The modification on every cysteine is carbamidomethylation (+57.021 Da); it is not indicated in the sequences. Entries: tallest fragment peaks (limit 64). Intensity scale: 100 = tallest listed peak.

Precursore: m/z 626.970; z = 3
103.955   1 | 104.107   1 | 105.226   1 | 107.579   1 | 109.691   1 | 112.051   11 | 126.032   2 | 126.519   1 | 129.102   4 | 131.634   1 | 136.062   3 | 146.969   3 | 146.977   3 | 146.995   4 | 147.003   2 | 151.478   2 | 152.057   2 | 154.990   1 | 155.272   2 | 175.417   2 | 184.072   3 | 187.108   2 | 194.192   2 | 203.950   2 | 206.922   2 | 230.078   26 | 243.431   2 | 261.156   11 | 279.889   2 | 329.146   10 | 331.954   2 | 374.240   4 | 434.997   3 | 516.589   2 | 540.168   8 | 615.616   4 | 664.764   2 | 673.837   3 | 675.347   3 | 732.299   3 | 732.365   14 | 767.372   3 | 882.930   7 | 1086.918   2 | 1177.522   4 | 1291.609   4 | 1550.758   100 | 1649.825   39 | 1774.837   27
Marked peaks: y2+ +NK = 261.16, y3+ +I = 374.24, y11++ = 675.35, y12++ +N = 732.37, y13+ +S = 1550.76, y14+ +V = 1649.83, y15++ +D = 882.93, b2+ +ND = 230.08, b3+ +V = 329.15, y1-H2O+ = 129.10, y13-NH3++ = 767.37, int(VS) = 187.11
Candidate: NDVSNVNNRYDDVINK
Est. probability: 0.99
Modifications: none | Calculated mass: 1877.8868 Da | Explained intensity: 64% | Backbone bonds with an ion: 7 of 15 | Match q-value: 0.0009 | From protein: Dystonin-like (A0A913WYD5)

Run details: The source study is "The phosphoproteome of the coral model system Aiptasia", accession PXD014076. Sample from Exaiptasia diaphana. Sample details: material: whole anemones; extract: TiO2 phosphopeptide enrichment after high pH fractionation. Digestion of the proteins employed trypsin. Fragment peaks have been charge-reduced to 1+ wherever their charge could be determined.